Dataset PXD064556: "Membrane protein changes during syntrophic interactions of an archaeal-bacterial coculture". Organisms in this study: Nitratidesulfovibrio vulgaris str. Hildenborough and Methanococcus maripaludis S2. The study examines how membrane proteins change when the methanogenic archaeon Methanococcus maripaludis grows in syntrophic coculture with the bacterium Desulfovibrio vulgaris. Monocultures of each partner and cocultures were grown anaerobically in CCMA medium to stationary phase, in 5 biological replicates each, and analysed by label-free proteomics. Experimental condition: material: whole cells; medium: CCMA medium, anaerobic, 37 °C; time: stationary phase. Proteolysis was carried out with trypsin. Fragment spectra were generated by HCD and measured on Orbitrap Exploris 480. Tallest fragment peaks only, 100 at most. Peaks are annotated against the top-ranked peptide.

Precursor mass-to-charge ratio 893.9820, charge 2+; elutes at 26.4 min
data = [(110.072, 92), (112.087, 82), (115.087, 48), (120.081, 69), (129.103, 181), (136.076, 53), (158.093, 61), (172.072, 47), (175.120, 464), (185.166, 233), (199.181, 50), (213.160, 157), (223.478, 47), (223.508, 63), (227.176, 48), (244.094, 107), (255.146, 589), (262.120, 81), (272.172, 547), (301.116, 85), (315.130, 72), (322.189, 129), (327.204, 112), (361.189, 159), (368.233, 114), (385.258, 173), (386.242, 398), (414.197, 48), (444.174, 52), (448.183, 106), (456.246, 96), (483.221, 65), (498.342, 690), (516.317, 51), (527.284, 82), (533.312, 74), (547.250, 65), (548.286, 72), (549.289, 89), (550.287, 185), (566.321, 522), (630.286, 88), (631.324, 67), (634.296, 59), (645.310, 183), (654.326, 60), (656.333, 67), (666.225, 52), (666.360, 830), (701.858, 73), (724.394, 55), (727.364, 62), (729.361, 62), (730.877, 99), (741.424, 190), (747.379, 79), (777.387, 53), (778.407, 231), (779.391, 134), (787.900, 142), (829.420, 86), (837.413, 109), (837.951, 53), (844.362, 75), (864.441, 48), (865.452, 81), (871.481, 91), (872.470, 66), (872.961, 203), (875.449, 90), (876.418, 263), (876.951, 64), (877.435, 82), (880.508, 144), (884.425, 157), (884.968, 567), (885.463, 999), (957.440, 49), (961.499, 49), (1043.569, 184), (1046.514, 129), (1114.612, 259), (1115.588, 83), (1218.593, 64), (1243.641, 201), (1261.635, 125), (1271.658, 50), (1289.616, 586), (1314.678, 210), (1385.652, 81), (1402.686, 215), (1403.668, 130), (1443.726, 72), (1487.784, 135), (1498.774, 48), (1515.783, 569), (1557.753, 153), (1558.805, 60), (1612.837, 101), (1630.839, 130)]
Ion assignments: 175.120 -> y1, 272.172 -> y2, 385.258 -> y3, 498.342 -> y4, 741.424 -> y6, 566.321 -> y9++, 666.360 -> y11++, 730.877 -> y12++, 787.900 -> y13++, 213.160 -> b2, 327.204 -> b3, 456.246 -> b4, 527.284 -> b5, 656.333 -> b6, 727.364 -> b7, 1289.616 -> b11, 645.310 -> b11++, 1402.686 -> b12, 701.858 -> b12++, 1515.783 -> b13, 1612.837 -> b14, 158.093 -> y1-NH3, 255.146 -> y2-NH3, 368.233 -> y3-NH3, 724.394 -> y6-NH3, 880.508 -> y7-NH3, 1043.569 -> y8-NH3, 1114.612 -> y9-NH3, 1243.641 -> y10-NH3, 1314.678 -> y11-NH3, 1443.726 -> y12-NH3, 1557.753 -> y13-NH3, 779.391 -> y13-NH3++, 1498.774 -> b13-NH3, 185.166 -> a2, 1487.784 -> a13, 884.968 -> precursor-H2O++, 885.463 -> precursor-NH3++, 199.181 -> int(LL-CO), 227.176 -> int(LL), 244.094 -> int(NE), 315.130 -> int(NEA), 414.197 -> int(VNEA), 444.174 -> int(NEAE), 112.087 -> imm(R-NH3), 136.076 -> imm(Y)
Putative peptide: IVNEAEAYRNELLPR
How sure: very high
Not ruled out: n/a
Modifications: none | Chemical formula: C78H127N23O25 | Error: +6.8 ppm | Cleavages seen: 11 of 14 | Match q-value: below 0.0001